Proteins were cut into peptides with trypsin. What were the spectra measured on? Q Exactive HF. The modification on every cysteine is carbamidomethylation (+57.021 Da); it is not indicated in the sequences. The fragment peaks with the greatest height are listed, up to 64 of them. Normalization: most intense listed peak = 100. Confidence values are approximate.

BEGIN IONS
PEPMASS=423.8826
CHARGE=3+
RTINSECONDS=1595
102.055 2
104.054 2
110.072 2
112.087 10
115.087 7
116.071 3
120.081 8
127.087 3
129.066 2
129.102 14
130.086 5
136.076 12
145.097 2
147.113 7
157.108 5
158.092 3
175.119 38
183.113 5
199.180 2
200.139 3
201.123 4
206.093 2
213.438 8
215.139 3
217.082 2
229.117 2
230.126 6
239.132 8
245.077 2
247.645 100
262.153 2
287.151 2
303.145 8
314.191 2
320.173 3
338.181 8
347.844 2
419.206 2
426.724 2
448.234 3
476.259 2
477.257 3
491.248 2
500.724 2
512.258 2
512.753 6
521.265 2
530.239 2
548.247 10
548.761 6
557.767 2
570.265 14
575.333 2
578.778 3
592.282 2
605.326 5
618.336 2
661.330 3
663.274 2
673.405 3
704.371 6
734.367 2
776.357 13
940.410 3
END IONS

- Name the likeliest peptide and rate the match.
  LDEFRDYRR, very likely, 95%

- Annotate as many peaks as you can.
    102.055 immonium E
  112.087 immonium R-NH3
  120.081 immonium F
  136.076 immonium Y
  157.108 y1-H2O
  158.092 y1-NH3
  175.119 y1
  201.123 a2
  217.082 internal DE-CO
  229.117 b2
  239.132 y3-NH3^2
  245.077 internal DE
  247.645 y3^2
  314.191 y2-NH3
  320.173 internal YR
  347.844 y7^3
  419.206 internal FRD
  448.234 y6-NH3^2
  477.257 y3-NH3
  512.258 y7-H2O^2
  512.753 y7-NH3^2
  521.265 y7^2
  548.247 internal DEFR
  570.265 y8-NH3^2
  578.778 y8^2
  592.282 y4-NH3
  661.330 b5
  776.357 b6